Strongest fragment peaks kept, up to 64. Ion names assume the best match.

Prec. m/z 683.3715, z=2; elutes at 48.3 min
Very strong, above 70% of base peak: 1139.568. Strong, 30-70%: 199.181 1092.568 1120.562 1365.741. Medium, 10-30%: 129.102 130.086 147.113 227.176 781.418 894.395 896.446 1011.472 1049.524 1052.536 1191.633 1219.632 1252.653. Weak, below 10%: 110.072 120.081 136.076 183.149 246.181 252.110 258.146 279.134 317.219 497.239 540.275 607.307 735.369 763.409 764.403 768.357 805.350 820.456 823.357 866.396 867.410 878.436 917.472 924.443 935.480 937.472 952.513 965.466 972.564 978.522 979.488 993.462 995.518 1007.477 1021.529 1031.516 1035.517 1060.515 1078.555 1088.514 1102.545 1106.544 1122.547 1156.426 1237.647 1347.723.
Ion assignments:
147.113 → y1 +K
246.181 → y2 +V
317.219 → y3 +A
896.446 → y8
995.518 → y9 +V
1052.536 → y10 +G
1139.568 → y11 +S
1252.653 → y12 +L
227.176 → b2 +LL
607.307 → b6
735.369 → b7 +Q
935.480 → b9 +IS
1049.524 → b10 +N
1120.562 → b11 +A
1219.632 → b12 +V
129.102 → y1-H2O
130.086 → y1-NH3
878.436 → y8-H2O
1035.517 → y10-NH3
1122.547 → y11-NH3
917.472 → b9-H2O
1031.516 → b10-H2O
1102.545 → b11-H2O
199.181 → a2
1021.529 → a10
1092.568 → a11
1191.633 → a12
1365.741 → p
258.146 → internal LSG
Possible peptides: {"LLSGVDQISNAVK + a sodium ion in place of a proton (+21.982 Da) (site open)": 0.90}
From protein: Chaperonin GroEL (groL, A0A0B7GQ81); Protein positions: 15-27; Observed mass: 1364.728 Da

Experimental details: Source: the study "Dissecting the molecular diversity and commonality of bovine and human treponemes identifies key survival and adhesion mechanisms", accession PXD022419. Experimental condition: organism: Treponema phagedenis; material: cell pellet. Protein cleavage by trypsin. Mass spectrometer used: Q Exactive.